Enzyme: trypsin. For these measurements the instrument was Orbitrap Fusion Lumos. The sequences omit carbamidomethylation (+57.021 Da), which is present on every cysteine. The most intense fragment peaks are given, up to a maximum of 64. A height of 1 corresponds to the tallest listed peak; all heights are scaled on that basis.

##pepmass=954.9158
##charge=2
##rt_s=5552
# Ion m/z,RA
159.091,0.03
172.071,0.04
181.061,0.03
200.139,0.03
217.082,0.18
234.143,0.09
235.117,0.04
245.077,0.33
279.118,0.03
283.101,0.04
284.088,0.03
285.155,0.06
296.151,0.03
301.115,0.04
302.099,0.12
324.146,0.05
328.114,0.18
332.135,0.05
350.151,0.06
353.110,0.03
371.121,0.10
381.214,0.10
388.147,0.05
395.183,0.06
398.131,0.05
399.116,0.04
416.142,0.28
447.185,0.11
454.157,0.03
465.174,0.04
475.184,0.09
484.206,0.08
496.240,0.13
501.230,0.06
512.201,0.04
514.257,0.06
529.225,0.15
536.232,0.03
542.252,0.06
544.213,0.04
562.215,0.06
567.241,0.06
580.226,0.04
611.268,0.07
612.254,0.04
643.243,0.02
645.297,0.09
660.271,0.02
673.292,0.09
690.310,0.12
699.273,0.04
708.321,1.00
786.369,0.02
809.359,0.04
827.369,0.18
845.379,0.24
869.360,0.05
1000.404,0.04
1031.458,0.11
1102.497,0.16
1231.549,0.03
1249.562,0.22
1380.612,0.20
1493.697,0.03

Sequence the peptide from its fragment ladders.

In neutral form, the 2+ precursor at m/z 954.9158 has a mass of 1907.817 Da.

With water plus a proton (19.018) as the starting point, the y ladder from the C-terminus reads:
y2 234.143: +215.125 = maybe K + S; order not shown
y3 381.214: +147.071 = F
y4 496.240: +115.026 = D
y5 611.268: +115.028 = D
y6 708.321: +97.053 = P
y7 845.379: +137.058 = H
y8 1031.458: +186.079 = W
y9 1102.497: +71.039 = A
y10 1249.562: +147.065 = F
y11 1380.612: +131.050 = M
y12 1493.697: +113.085 = L/I
Delta mass, final y ion to intact peptide (MH+): 415.13 = a gap (residues unknown)

The b ions, taken from the N-terminus, build up from a proton (1.007):
b2 245.077: +244.070 = maybe D + E, or M(+15.99) + P; order not shown
b3 302.099: +57.022 = G
b4 416.142: +114.043 = N
b5 529.225: +113.083 = L/I
b6 660.271: +131.046 = M

Combined: [gap 244.070]GNLMFAWHPDDF[gap 215.125]. These steps give only the mass of each gap. L = Leu or Ile.

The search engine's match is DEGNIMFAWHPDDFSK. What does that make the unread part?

- DE: calculated 244.070, observed 244.070
- SK: calculated 215.127, observed 215.125
Total: 1907.815 Da calculated, 1907.817 Da from the precursor.

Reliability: confident
Marked peaks: 234.143 [y2+], 381.214 [y3+], 496.240 [y4+], 611.268 [y5+], 708.321 [y6+], 845.379 [y7+], 1031.458 [y8+], 1102.497 [y9+], 1249.562 [y10+], 1380.612 [y11+], 1493.697 [y12+], 245.077 [b2+], 302.099 [b3+], 416.142 [b4+], 529.225 [b5+], 660.271 [b6+], 690.310 [y6-H2O+], 827.369 [y7-H2O+], 1231.549 [y10-H2O+], 284.088 [b3-H2O+], 398.131 [b4-H2O+], 399.116 [b4-NH3+], 512.201 [b5-NH3+], 643.243 [b6-NH3+], 217.082 [a2+], 388.147 [a4+], 501.230 [a5+], 172.071 [internal-GN], 279.118 [internal-MF], 283.101 [internal-EGN-H2O], 285.155 [internal-GNI], 296.151 [internal-WH-CO], 301.115 [internal-EGN], 324.146 [internal-WH], 328.114 [internal-PDD], 350.151 [internal-MFA], 395.183 [internal-AWH], 465.174 [internal-HPDD], 475.184 [internal-PDDF], 536.232 [internal-MFAW], 542.252 [internal-FAWH], 562.215 [internal-PDDFS], 159.091 [imm W]